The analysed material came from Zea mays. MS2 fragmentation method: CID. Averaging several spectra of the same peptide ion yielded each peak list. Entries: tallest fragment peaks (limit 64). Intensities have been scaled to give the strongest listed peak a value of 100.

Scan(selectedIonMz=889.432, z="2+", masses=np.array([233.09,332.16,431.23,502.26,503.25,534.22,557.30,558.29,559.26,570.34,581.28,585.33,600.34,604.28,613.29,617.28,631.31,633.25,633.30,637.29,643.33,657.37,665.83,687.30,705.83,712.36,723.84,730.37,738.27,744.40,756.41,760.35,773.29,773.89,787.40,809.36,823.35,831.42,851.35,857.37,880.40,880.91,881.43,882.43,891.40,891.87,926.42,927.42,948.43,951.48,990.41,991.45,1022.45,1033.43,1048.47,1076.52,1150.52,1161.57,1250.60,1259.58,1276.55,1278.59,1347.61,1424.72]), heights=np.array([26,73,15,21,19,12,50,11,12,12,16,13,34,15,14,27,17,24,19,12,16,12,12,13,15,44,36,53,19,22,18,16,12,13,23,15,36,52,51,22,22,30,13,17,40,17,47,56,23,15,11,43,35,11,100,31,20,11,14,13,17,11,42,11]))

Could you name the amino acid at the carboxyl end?
It is arginine (R).

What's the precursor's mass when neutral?
A neutral mass of 1776.849 Da follows from (m/z − 1.00728) × 2.

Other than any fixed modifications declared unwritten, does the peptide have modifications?
Modified: yes (carbamidomethylation on C9).

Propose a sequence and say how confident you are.
TMVVADLGC(cam)SSGPNTLR
Certainty: 0.99

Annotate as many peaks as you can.
600.34: y5, 657.37: y6, 744.40: y7, 831.42: y8, 991.45: y9, 1048.47: y10, 1161.57: y11, 581.28: y11^2, 1276.55: y12, 1347.61: y13, 723.84: y14^2, 233.09: b2, 332.16: b3, 431.23: b4, 502.26: b5, 617.28: b6, 730.37: b7, 787.40: b8, 712.36: b7-H2O, 880.40: precursor-H2O^2, 880.91: precursor-NH3^2, 881.43: precursor-NH3^2 iso1

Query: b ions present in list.
b2, b3, b4, b5, b6, b7 and b8.

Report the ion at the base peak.
m/z 1048.47: y10, the last 10 residues (GCSSGPNTLR), charge 1+.

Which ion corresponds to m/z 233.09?
m/z 233.09: b2, the first 2 residues (TM), charge 1+.

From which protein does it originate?
Anthranilate O-methyltransferase 1 (AAMT1, D9J0Z7), residues 53 to 69; it is shared, with other genes numbering 3.